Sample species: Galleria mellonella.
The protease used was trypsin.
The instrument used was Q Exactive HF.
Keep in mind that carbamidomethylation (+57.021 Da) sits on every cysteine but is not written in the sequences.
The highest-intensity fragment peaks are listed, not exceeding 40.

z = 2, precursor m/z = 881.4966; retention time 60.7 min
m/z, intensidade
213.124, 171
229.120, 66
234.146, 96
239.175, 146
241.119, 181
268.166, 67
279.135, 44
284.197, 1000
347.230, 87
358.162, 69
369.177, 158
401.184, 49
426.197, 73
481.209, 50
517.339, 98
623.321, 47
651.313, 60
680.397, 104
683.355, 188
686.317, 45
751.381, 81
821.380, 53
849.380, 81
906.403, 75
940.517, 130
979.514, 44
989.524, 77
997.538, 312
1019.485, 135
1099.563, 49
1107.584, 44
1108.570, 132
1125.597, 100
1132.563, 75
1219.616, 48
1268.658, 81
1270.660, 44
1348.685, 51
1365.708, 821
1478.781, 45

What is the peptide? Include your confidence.
1. GLIIPE(me)QGPYYGILSK (0.90)

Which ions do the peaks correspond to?
m/z 234.15: y2
m/z 347.23: y3
m/z 517.34: y5
m/z 680.40: y6
m/z 940.52: y8
m/z 997.54: y9
m/z 1125.60: y10
m/z 1268.66: y11
m/z 1365.71: y12
m/z 683.36: y12^2+
m/z 1478.78: y13
m/z 284.20: b3
m/z 1107.58: y10-18
m/z 1108.57: y10-17
m/z 1348.69: y12-17
m/z 213.12: int PE(me)-28
m/z 241.12: int PE(me)
m/z 369.18: int PE(me)Q
m/z 426.20: int PE(me)QG
m/z 481.21: int GPYY
m/z 686.32: int PE(me)QGPY

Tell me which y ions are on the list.
y2, y3, y5, y6, y8, y9, y10, y11, y12 and y13.

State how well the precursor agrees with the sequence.
The deviation from the calculated m/z of 881.4929 is +4.2 ppm.